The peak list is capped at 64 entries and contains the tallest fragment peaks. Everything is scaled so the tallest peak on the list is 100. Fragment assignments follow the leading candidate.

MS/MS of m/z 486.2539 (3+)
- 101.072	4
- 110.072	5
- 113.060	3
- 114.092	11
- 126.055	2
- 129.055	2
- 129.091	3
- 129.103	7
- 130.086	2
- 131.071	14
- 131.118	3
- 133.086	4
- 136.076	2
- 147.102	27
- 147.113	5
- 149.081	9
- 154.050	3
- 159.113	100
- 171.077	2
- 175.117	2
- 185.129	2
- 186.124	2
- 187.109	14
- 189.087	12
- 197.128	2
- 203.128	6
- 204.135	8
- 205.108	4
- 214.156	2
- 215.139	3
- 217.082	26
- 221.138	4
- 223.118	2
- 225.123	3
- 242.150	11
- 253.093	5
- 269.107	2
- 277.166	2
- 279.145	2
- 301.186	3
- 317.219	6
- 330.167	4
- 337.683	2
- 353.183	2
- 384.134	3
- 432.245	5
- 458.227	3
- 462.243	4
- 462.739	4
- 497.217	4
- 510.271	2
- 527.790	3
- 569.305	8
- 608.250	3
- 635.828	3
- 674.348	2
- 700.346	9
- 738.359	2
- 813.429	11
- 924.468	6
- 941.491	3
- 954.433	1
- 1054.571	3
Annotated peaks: 147.113 (y_1); 204.135 (y_2); 317.219 (y_3); 159.113 (y_3²⁺); 432.245 (y_4); 569.305 (y_5); 700.346 (y_6); 813.429 (y_7); 941.491 (y_8); 1054.571 (y_9); 527.790 (y_9²⁺); 635.828 (y_11²⁺); 187.109 (b_2); 129.103 (y_1-H2O); 130.086 (y_1-NH3); 186.124 (y_2-H2O); 924.468 (y_8-NH3); 462.739 (y_8-NH3²⁺); 189.087 (SE-CO internal); 214.156 (IQ-CO internal); 217.082 (SE internal); 242.150 (IQ internal); 253.093 (HN[+0.9840] internal); 269.107 (MH internal); 330.167 (SEI internal); 384.134 (MHN[+0.9840] internal); 458.227 (SEIQ internal); 497.217 (LMHN[+0.9840] internal); 101.072 (imm(Q)); 110.072 (imm(H))
Candidates, best first:
* SVSEIQLMHN[+0.9840]LGK	0.99
Elemental formula: C62H105N17O21S
Mass error: +0.5 ppm
Cleavages seen: 10 of 12
Protein's organism: Sus scrofa
Neutral mass: 1455.740 Da

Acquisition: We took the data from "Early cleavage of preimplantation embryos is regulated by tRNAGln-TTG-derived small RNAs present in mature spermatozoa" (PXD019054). Sample organism: Sus scrofa domesticus. Recorded for this sample: material: mature oocyte lysate; extract: RNA pull-down eluate. Protein cleavage by trypsin. The instrument in this experiment was Q Exactive HF.